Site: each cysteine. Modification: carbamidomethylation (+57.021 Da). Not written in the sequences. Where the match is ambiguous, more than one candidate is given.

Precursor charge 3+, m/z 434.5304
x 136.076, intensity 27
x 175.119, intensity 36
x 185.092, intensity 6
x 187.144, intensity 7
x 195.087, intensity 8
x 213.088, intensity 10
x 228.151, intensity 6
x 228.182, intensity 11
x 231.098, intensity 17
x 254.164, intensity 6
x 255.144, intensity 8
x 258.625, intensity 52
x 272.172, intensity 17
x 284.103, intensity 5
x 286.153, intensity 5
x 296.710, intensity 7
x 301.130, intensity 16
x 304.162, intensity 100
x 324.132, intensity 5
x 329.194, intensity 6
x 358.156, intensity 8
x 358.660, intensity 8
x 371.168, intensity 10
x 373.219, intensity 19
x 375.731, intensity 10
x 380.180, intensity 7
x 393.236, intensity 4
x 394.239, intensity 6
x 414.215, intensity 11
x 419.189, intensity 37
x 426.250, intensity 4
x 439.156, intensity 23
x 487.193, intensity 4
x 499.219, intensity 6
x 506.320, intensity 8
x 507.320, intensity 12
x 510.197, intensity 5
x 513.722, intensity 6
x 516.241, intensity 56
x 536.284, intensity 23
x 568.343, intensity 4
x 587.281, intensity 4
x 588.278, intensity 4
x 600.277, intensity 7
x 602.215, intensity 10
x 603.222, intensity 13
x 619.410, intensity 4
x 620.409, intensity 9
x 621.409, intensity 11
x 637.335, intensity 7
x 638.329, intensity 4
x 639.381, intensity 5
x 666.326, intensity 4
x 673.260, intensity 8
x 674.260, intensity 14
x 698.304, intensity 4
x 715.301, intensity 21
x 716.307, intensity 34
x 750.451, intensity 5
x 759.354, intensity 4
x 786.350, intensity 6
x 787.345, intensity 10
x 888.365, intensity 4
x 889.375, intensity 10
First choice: IYHGEDAPDER (99%)
Theoretical neutral mass: 1300.5684 Da
Explained intensity: 54%
Backbone bonds with an ion: 7 of 10
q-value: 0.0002
Residues whose order the peaks leave open: I1-H3, G4-E5
Fragment matches: 136.076 -> immonium Y, 175.119 -> y(1), 185.092 -> int. PD-CO, 195.087 -> int. HG, 213.088 -> int. PD, 258.625 -> y(4)++, 286.153 -> y(2)-H2O, 301.130 -> int. YH, 304.162 -> y(2), 324.132 -> int. HGE, 358.156 -> b(6)++, 414.215 -> b(3), 419.189 -> y(3), 439.156 -> int. HGED, 487.193 -> int. YHGE, 499.219 -> y(4)-NH3, 516.241 -> y(4), 587.281 -> y(5), 600.277 -> b(5), 715.301 -> b(6), 888.365 -> y(8)

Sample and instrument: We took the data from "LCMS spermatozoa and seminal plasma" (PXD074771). The sample is from Equus caballus. Sample details: material: spermatozoa (semen pellet). Digestion was done with trypsin. Instrument and fragmentation method: Q Exactive HF, HCD.